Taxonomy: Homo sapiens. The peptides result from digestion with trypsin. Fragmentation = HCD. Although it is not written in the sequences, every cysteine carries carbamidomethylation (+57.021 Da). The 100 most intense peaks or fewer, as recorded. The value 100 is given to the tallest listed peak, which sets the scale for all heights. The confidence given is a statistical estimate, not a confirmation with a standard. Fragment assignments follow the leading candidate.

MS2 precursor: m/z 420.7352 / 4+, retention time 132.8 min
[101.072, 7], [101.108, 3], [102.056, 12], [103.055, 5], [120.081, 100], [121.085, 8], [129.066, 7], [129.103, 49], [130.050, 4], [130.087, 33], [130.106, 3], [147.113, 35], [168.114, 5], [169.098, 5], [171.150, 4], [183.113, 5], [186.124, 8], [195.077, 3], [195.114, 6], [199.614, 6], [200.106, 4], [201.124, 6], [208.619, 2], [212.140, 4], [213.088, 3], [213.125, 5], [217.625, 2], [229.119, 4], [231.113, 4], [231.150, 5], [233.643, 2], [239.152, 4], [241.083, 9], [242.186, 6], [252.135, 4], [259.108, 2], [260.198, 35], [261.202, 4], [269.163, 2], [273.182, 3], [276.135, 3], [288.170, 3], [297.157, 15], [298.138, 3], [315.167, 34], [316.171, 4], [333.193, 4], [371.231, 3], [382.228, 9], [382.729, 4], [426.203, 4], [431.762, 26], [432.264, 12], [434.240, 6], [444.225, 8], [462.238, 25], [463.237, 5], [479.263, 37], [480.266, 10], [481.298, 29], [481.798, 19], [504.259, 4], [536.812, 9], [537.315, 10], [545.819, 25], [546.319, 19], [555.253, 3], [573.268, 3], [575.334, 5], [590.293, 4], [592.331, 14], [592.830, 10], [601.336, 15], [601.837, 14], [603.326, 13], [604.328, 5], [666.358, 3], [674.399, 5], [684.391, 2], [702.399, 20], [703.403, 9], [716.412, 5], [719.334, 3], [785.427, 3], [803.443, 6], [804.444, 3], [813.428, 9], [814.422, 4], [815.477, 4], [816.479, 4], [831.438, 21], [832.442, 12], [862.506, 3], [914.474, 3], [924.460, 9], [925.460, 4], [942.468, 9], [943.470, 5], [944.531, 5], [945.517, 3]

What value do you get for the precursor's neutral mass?
The calculation (m/z − 1.00728) × 4 returns 1678.912 Da.

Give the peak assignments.
| m/z | ion |
|---|---|
| 147.113 | y1 +K |
| 260.198 | y2 +L |
| 382.228 | y6²⁺ |
| 862.506 | y7 +V |
| 431.762 | y7²⁺ |
| 481.298 | y8²⁺ +V |
| 545.819 | y9²⁺ +E |
| 186.124 | b2 +KG |
| 315.167 | b3 +E |
| 462.238 | b4 +F |
| 590.293 | b5 +Q |
| 719.334 | b6 +E |
| 129.103 | y1-H2O |
| 130.087 | y1-NH3 |
| 242.186 | y2-H2O |
| 371.231 | y3-H2O |
| 536.812 | y9-H2O²⁺ |
| 601.336 | y10-NH3²⁺ |
| 168.114 | b2-H2O |
| 169.098 | b2-NH3 |
| 297.157 | b3-H2O |
| 298.138 | b3-NH3 |
| 444.225 | b4-H2O |
| 573.268 | b5-NH3 |
| 101.108 | a1 |
| 434.240 | a4 |
| 201.124 | int(EV-CO) |
| 229.119 | int(EV) |
| 276.135 | int(FQ) |
| 504.259 | int(RAFE) |
| 101.072 | Imm-Q |
| 102.056 | Imm-E |
| 120.081 | Imm-F |
| 121.085 | Imm-F iso1 |
| 130.106 | y1-H2O iso1 |
| 261.202 | y2 iso1 |
| 316.171 | b3 iso1 |
| 382.729 | y6²⁺ iso1 |
| 432.264 | y7²⁺ iso1 |
| 463.237 | b4 iso1 |
| 481.798 | y8²⁺ iso1 |
| 537.315 | y9-H2O²⁺ iso1 |
| 546.319 | y9²⁺ iso1 |
| 601.837 | y10-NH3²⁺ iso1 |

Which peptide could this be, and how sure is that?
KGEFQEVVRAFELK
Assignment confidence: 99%

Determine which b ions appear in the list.
b2, b3, b4, b5 and b6.